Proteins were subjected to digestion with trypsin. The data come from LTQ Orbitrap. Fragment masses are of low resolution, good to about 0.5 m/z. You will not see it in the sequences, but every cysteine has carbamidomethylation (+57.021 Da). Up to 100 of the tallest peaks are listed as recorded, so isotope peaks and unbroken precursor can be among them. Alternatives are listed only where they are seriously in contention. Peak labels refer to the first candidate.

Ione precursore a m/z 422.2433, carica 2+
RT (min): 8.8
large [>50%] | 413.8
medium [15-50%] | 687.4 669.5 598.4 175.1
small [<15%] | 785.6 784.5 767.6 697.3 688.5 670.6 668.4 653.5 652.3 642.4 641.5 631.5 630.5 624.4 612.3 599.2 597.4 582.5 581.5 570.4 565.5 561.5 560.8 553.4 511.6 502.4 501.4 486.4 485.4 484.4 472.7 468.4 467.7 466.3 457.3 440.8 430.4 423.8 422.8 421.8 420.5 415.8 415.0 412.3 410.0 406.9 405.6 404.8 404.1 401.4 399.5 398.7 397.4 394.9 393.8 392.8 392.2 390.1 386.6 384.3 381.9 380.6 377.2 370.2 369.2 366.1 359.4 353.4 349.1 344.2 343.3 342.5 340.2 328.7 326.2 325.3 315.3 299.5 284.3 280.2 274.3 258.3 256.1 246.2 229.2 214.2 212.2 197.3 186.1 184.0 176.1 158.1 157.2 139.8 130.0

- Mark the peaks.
  y1 175.1 | y5 501.4 | y6 630.5 | y7 687.4 | b3 343.3 | b5 485.4 | b6 598.4 | b7 669.5 | y1-H2O 157.2 | y2-NH3 229.2 | b6-NH3 581.5 | b7-NH3 652.3 | a6 570.4 | a7 641.5 | b5 isotope 486.4 | y5 isotope 502.4 | b6-NH3 isotope 582.5 | b6 isotope 599.2 | y6 isotope 631.5 | b7-NH3 isotope 653.5 | b7 isotope 670.6 | y7 isotope 688.5

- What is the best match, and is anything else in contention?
  RGEAALAR, near certain

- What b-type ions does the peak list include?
  b3, b5, b6 and b7.

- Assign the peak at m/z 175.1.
  m/z 175.1 is labelled y1, which refers to the last residue (R), charge 1+.